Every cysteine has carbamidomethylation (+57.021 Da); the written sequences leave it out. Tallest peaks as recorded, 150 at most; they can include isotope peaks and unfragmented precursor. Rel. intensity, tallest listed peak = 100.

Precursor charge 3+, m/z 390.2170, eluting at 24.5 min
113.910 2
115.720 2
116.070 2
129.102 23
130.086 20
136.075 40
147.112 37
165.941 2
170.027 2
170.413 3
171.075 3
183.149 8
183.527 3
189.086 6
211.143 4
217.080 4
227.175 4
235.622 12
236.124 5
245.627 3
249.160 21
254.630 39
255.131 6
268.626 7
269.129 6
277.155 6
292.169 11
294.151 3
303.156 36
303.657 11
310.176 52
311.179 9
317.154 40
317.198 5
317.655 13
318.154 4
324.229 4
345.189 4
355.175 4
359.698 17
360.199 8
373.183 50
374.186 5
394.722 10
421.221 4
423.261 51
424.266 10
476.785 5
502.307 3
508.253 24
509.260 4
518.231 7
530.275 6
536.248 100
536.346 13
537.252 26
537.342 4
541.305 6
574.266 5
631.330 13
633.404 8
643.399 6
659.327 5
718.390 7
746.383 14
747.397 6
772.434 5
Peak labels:
y1-18 129.102
y1-17 130.086
imm. Y 136.075
y1 147.112
internal PI-28 183.149
a2 189.086
internal PI 211.143
b2 217.080
internal IL 227.175
internal LY-28 249.160
b4^2 268.626
internal LY 277.155
y2 310.176
y2 isotope 311.179
b5^2 317.154
y5^2 317.198
b5^2 isotope 317.655
b5^2 2nd isotope 318.154
internal PIL 324.229
a3 345.189
b3-18 355.175
b3 373.183
b3 isotope 374.186
y3 423.261
y3 isotope 424.266
y7^2 476.785
a4 508.253
a4 isotope 509.260
b4-18 518.231
b4 536.248
y4 536.346
b4 isotope 537.252
y8^2 541.305
y5 633.404
a6 718.390
b6 746.383
Assignment: SERYPILYK
Chance of being right: 0.99
Chemical formula: C55H85N13O15
Calculated monoisotopic mass: 1167.6288 Da
Mass error: +0.3 ppm
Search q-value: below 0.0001
From protein: Bifunctional protein PaaZ (paaZ2, A0A0D8FV67)
Species: Ferrimicrobium acidiphilum
Observed mass: 1167.629 Da
Termini: one end was not made by the enzyme
Order not shown by the fragments: none

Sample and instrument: The origin of the sample is Ferrimicrobium acidiphilum DSM 19497. Sample conditions: strain: DSM 19497; material: cells. Digest: trypsin. Data were collected with HCD fragmentation on Orbitrap Fusion.